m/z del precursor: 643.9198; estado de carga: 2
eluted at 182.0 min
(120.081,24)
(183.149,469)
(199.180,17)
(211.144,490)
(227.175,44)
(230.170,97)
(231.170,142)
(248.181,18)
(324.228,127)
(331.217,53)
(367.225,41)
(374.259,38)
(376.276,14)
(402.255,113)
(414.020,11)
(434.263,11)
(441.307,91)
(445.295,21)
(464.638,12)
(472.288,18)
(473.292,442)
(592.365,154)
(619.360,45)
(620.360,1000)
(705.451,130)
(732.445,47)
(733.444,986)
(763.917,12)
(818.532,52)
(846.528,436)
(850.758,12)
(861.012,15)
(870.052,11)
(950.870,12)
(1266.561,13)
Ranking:
  [TMT6plex]-TAAFLIPLLV	confident, 99%
Formula: C61[13C]4H108N11[15N]O14
Matched intensity: 94%
Bond coverage: 7 of 9
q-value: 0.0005
From protein: Probable ATP-dependent RNA helicase DDX23 (DDX23, Q9BUQ8)
Position in protein: 442-451
Precursor neutral mass: 1285.825 Da
Peptide ends: one end was not made by the enzyme
Order not shown by the fragments: P7-L8, L9-V10
What each peak is: imm(F) 120.081, internal-IP-CO 183.149, internal-LI-CO 199.180, internal-IP 211.144, internal-LI 227.175, tag ion 230.170, y_2 231.170, internal-LIP 324.228, b_1 331.217, a_2 374.259, b_2 402.255, y_4 441.307, a_3 445.295, b_3 473.292, a_4 592.365, b_4 620.360, a_5 705.451, b_5 733.444, a_6 818.532, b_6 846.528

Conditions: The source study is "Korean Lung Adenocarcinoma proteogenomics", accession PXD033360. Origin (species): Homo sapiens. Experimental condition: material: lung tissue; clinical group: never-smoker lung adenocarcinoma without EGFR or ALK alteration; extract: tryptic peptides, high-pH reversed-phase fraction, global proteome; fraction: 9. Protein digestion was performed with trypsin. Data were collected with HCD fragmentation on Q Exactive.